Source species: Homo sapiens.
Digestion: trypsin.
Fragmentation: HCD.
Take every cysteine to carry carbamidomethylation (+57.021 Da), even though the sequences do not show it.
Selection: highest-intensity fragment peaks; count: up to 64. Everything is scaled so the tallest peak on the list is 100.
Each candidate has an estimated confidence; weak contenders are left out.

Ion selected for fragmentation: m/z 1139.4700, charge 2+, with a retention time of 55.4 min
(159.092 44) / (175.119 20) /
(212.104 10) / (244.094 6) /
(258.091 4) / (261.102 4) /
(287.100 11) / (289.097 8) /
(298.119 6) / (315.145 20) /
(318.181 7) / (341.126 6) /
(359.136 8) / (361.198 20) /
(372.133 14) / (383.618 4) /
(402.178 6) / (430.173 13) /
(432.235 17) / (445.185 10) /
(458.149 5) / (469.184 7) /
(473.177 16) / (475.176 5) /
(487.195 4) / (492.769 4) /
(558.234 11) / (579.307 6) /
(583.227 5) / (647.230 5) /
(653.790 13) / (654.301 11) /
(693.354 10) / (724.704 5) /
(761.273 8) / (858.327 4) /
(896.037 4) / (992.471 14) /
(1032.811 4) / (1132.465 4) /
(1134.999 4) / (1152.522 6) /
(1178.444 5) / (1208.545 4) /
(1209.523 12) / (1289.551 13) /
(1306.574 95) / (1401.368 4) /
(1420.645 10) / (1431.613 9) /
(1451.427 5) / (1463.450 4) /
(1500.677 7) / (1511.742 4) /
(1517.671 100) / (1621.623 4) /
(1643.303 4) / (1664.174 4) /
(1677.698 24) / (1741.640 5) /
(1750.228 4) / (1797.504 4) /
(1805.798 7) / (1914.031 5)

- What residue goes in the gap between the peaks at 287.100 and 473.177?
  The separation is 186.077, consistent with tryptophan (W) at residue mass 186.079.

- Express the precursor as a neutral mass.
  Taking the proton mass 1.00728 off the m/z and then multiplying by 2 gives 2276.925 Da.

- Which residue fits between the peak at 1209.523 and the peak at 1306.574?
  Difference 97.051, in line with proline (P) (residue mass 97.053).

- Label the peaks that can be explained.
  175.119 (y1+ +R); 361.198 (y2+ +W); 432.235 (y3+ +A); 579.307 (y4+ +F); 693.354 (y5+ +N); 992.471 (y8+ +GNQ); 1209.523 (y10+ +GC); 1306.574 (y11+ +P); 653.790 (y11++); 1517.671 (y13+ +PN); 1677.698 (y14+ +C); 287.100 (b3+ +[Carbamyl]-AGD); 473.177 (b4+ +W); 761.273 (b6+ +QC); 858.327 (b7+ +P); 1289.551 (y11-NH3+); 583.227 (b5-H2O+); 445.185 (a4+); 212.104 (internal PN); 258.091 (internal CP); 261.102 (internal QC-CO); 289.097 (internal QC); 315.145 (internal WQ); 359.136 (internal GDW); 372.133 (internal CPN); 430.173 (internal DWQ); 469.184 (internal CPNP); 475.176 (internal WQC); 487.195 (internal GDWQ); 159.092 (imm. W)

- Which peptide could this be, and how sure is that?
  1. [Carbamyl]-AGDWQCPNPGCGNQNFAWR (0.99)

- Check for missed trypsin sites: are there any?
  There are none.